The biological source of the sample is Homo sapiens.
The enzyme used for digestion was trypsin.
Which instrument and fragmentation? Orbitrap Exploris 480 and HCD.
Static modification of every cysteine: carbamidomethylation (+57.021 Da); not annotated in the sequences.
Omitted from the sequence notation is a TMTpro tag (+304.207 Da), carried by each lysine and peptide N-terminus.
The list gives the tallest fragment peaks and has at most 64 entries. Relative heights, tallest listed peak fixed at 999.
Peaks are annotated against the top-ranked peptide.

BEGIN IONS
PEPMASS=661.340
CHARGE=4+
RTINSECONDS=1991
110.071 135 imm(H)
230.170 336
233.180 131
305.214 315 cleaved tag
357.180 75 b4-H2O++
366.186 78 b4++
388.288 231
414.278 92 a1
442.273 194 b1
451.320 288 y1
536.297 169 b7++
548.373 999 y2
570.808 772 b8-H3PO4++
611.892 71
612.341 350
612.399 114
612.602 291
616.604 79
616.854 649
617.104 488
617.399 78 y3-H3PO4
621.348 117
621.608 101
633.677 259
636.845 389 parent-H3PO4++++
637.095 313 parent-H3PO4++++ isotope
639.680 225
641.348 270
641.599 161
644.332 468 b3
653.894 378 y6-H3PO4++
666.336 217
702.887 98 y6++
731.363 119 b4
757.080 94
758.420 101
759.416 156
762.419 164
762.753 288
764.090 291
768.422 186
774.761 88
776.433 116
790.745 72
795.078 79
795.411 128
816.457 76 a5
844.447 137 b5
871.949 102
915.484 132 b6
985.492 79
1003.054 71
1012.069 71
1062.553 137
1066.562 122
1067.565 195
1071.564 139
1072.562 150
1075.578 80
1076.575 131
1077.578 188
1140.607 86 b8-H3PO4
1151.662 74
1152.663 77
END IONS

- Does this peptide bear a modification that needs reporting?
  Yes, record phosphorylation on S8 and phosphorylation on S12.

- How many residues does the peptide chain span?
  14 residues long.

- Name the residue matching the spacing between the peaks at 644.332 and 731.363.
  Gap 87.031: serine (S), residue mass 87.032.

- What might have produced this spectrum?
  HSDSIARS(ph)PCKS(ph)PK - very strong, 99%

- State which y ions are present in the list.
  y1, y2 and y6.

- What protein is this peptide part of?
  Serine/arginine-rich splicing factor 12 (SRSF12, Q8WXF0), residues 216 to 229.

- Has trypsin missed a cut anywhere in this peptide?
  Cleavage did not occur after R7 and K11; the total is 2.

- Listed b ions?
  b1, b3, b4, b5, b6 and b7.